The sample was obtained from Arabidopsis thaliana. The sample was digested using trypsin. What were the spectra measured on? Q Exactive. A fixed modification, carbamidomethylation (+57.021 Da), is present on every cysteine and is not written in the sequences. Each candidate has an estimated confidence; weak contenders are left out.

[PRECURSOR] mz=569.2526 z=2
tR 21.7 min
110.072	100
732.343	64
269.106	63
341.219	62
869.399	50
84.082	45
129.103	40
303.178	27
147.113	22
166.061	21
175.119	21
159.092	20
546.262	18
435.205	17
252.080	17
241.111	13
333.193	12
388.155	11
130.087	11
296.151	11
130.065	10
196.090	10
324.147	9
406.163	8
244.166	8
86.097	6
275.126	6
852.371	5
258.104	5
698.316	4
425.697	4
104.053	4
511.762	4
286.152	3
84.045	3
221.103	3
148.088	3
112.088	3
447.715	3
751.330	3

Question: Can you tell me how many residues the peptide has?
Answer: The peptide is 8 residues long.

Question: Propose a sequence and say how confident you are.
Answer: MHHWNEQR
Est. probability: 99%

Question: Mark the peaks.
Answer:
mz,ion
84.05,imm(E-H2O)
104.05,imm(M)
110.07,imm(H)
112.09,imm(R-NH3)
159.09,imm(W)
175.12,y1
241.11,a2
269.11,b2
275.13,internal-HH
286.15,y2-NH3
296.15,internal-HW-CO
303.18,y2
324.15,internal-HW
388.16,b3-H2O
406.16,b3
435.21,y6^2
546.26,y4
732.34,y5
852.37,y6-NH3
869.40,y6